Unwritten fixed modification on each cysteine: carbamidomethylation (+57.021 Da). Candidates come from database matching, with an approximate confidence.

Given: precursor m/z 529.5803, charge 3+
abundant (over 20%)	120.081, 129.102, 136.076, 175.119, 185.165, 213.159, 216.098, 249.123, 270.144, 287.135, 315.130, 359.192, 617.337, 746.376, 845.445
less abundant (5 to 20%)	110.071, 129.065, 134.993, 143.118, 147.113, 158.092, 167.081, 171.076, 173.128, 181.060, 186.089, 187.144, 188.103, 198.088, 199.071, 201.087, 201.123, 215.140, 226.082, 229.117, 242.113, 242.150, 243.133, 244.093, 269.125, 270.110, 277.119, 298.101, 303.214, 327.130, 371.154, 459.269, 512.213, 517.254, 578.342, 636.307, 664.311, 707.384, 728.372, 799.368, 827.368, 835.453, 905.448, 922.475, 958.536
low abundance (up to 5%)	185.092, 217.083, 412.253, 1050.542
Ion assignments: [(175.119, "y1"), (303.214, "y2"), (578.342, "y4"), (707.384, "y5"), (922.475, "y7"), (1050.542, "y8"), (277.119, "b2"), (158.092, "y1-NH3"), (905.448, "y7-NH3"), (517.254, "y8-NH3++"), (249.123, "a2"), (120.081, "F immonium")]
Possible identities:
#1 FEEMQSQEFQKR (confidence 99%)
Mods: none; Chemical formula: C68H103N19O23S; Error: -0.3 ppm; Backbone bonds with an ion: 7 of 11; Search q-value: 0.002; Stretches of unproven order: F1-E2, E3-M4, S6-Q7, F9-Q10

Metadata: Proteolysis: trypsin. MS/MS on Q Exactive, fragmentation by HCD.